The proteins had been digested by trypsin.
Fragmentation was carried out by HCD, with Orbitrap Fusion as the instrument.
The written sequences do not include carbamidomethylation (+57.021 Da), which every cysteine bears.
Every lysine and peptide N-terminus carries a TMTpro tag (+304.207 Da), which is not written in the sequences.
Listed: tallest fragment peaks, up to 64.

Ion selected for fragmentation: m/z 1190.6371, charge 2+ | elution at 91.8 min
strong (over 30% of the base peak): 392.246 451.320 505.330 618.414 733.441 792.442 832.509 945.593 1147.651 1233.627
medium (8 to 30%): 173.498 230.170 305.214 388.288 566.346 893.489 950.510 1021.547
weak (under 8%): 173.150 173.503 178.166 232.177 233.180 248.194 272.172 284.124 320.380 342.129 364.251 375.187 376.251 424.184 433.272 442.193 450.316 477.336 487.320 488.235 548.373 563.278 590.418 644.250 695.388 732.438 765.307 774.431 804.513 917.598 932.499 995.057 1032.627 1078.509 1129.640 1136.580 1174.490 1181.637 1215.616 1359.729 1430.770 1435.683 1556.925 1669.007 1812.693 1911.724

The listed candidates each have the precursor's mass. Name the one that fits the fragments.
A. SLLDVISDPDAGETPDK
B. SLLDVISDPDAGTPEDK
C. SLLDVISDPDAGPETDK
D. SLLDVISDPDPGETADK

B, i.e. SLLDVISDPDAGTPEDK.

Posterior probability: 99%
Peak labels: b4 733.441, y4 792.442, y1 451.320, b5 832.509, b1 392.246, b8 1147.651, y9 1233.627, b6 945.593, b3 618.414, b2 505.330, y7 1021.547, y2 566.346, cleaved tag 305.214, y6 950.510, y5 893.489, a1 364.251, a5 804.513, y9-H2O 1215.616, y11 1435.683, b2-H2O 487.320, b7 1032.627, b8-H2O 1129.640, b10 1359.729, a6 917.598, y3 695.388, a2 477.336, a3 590.418, b11 1430.770, y4-H2O 774.431, y6-H2O 932.499, prec-H2O++ 1181.637, internal PDA 284.124, y8 1136.580, internal PDAGT 442.193, internal PED 342.129